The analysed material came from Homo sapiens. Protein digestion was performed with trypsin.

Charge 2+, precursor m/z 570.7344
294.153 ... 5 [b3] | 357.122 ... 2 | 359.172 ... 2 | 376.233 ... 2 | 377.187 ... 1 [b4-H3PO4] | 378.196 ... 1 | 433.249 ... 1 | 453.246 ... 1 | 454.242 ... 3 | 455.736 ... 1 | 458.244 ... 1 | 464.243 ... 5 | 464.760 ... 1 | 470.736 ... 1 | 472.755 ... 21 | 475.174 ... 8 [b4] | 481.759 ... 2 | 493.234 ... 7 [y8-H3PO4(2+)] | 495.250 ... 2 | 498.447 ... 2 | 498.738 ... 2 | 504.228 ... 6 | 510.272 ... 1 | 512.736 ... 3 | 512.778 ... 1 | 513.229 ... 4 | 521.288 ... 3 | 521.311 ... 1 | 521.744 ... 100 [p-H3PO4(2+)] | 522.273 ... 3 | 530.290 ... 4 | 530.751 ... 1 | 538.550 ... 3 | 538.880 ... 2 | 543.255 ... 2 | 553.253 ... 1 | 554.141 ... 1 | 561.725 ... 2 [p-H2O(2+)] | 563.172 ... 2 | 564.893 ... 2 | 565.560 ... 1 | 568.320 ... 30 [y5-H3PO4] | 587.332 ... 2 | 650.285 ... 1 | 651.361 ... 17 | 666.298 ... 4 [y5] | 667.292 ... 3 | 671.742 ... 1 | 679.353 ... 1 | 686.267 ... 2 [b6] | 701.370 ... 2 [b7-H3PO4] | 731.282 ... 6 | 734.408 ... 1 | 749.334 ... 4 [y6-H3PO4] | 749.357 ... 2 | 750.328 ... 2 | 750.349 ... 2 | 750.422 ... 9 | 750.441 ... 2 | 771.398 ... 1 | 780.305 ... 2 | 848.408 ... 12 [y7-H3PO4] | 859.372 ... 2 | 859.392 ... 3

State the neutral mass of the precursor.
M = (m/z − 1.00728) × 2 = 1139.454 Da.

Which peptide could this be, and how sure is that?
* GHVT[Phospho]PNLS[Phospho]R (confident, 99%)